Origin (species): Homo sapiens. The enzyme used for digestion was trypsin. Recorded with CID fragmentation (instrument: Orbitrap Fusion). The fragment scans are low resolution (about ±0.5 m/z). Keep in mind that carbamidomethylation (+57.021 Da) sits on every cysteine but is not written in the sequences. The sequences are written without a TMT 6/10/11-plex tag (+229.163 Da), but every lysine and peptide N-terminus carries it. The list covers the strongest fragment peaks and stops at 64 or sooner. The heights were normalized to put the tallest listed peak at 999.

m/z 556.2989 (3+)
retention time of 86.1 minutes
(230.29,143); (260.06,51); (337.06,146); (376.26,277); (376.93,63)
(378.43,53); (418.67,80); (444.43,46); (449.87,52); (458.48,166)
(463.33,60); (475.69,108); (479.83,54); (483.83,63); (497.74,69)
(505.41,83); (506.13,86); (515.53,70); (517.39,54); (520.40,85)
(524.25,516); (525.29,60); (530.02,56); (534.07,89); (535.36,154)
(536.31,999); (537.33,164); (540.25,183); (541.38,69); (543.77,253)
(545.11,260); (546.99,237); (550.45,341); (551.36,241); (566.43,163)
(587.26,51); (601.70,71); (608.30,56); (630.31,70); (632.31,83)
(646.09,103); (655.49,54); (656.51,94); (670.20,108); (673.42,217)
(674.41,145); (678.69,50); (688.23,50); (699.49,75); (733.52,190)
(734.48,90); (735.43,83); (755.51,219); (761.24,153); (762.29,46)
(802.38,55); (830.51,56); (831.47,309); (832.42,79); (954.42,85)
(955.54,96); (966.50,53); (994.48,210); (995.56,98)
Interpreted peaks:
376.26 y1
536.31 y2
673.42 y3
418.67 y4 2+
475.69 y5 2+
670.20 y9 2+
517.39 b3
630.31 b4
831.47 b6
994.48 b7
497.74 b7 2+
566.43 b8 2+
699.49 b5-H2O
550.45 p-H2O 3+
537.33 y2 iso1
832.42 b6 iso1
995.56 b7 iso1
Possible identities:
  VMGLSNYHCK (prob. 0.99)
PTMs: only the fixed ones; Calculated mass: 1665.8737 Da; Matched intensity: 40%; Cleavages seen: 8 of 9; From protein: Deubiquitinating protein VCPIP1 (VCPIP1, Q96JH7); Residues: 119-128